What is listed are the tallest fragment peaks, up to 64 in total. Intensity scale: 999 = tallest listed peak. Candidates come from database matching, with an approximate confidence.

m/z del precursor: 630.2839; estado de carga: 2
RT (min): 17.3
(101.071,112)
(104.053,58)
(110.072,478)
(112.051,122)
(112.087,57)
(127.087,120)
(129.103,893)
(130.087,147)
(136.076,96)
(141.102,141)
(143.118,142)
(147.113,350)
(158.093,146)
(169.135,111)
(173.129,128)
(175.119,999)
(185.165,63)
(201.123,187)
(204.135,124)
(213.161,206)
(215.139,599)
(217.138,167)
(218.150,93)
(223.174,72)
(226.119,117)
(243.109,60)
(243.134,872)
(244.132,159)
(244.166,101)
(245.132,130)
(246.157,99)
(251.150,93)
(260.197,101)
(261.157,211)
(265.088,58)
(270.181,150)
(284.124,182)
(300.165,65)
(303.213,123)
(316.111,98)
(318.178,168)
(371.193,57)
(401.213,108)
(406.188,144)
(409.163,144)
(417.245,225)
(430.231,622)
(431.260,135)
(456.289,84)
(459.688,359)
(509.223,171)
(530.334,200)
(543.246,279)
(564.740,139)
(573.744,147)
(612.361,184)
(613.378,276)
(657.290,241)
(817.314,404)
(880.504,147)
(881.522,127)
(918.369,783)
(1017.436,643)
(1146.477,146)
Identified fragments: y1 +R at 175.12; y2 +A at 246.16; y3 +C(+57.02) at 406.19; y4 +H at 543.25; y5 +N at 657.29; y6 +C(+57.02) at 817.31; y6^2 at 409.16; y7 +T at 918.37; y7^2 at 459.69; y8 +V at 1017.44; y8^2 at 509.22; y9 +E at 1146.48; y9^2 at 573.74; b2 +IE at 243.13; y1-NH3 at 158.09; y9-H2O^2 at 564.74; a2 at 215.14; int VT-CO at 173.13; int VT at 201.12; imm(H) at 110.07; imm(R-NH3) at 112.09
Leading candidate: IEVTC(+57.02)NHC(+57.02)AR 0.99
Error: -1.1 ppm; Intensity explained: 51%; Bond coverage: 9 of 9; Protein match: Zinc finger protein 687 (ZNF687, Q8N1G0); Residues: 559-568; Taxon: Homo sapiens; Order not shown by the fragments: none

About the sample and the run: The material is from Homo sapiens. Sample conditions: material: liver tissue; method: LC-MS/MS, Q Exactive HF. The digestion used trypsin. Peptides were fragmented with HCD.